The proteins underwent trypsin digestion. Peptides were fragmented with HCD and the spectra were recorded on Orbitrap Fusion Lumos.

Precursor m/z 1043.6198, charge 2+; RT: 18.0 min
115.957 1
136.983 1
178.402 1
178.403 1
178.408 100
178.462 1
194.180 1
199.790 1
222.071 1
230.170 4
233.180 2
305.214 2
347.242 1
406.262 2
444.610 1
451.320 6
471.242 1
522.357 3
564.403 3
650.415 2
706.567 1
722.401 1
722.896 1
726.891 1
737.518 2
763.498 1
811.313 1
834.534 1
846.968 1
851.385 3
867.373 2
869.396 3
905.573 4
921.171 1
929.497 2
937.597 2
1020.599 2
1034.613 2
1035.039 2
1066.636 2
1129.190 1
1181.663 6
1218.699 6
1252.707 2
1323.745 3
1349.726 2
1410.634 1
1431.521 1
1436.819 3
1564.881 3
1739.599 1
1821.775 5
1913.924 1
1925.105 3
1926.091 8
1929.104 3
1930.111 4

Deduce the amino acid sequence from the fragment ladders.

Neutral precursor mass: 2085.225 Da, from m/z 1043.6198 at charge 2+.

y ions read from the C-terminal end; the starting point is water plus a proton (19.018):
y1 451.320: +432.302 = K(+304.21)
y2 522.357: +71.037 = A
y3 650.415: +128.058 = Q
y4 763.498: +113.083 = L/I
y5 834.534: +71.036 = A
y6 905.573: +71.039 = A
y7 1020.599: +115.026 = D
y ion 1349.726: +329.127 = residues not identified by this step
Remaining mass between the last y ion and MH+: 736.51 = K(+304.21) with the terminal +304.21

b series (read from the N-terminus; start 1.007, a proton):
b1 737.518: +736.511 = K(+304.21) with the terminal +304.21
b3 937.597: +200.079 = tentatively A + E, order unknown
b4 1066.636: +129.039 = E
b5 1181.663: +115.027 = D
b6 1252.707: +71.044 = A
b7 1323.745: +71.038 = A
b8 1436.819: +113.074 = L/I
b9 1564.881: +128.062 = Q
Step from the final b ion to the whole peptide (MH+ - H2O): 503.34 = tentatively A + K(+304.21), order unknown

So far the sequence reads (+304.21)-K(+304.21)(200.079 Da)EDAALQAK(+304.21), with masses in place of the unread parts. L = Leu or Ile.

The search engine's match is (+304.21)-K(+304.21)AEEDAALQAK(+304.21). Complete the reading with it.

- AE: calculated 200.080, observed 200.079
Peptide mass: 2085.225 Da (calculated).

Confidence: 0.99
Peak identities:
451.320,y1
1181.663,b5
905.573,y6
1323.745,b7
1436.819,b8
1564.881,b9
522.357,y2
737.518,b1
305.214,intact tag
1034.613,precursor-H2O^2
650.415,y3
1349.726,y10
937.597,b3
1020.599,y7
1252.707,b6
1066.636,b4
763.498,y4
834.534,y5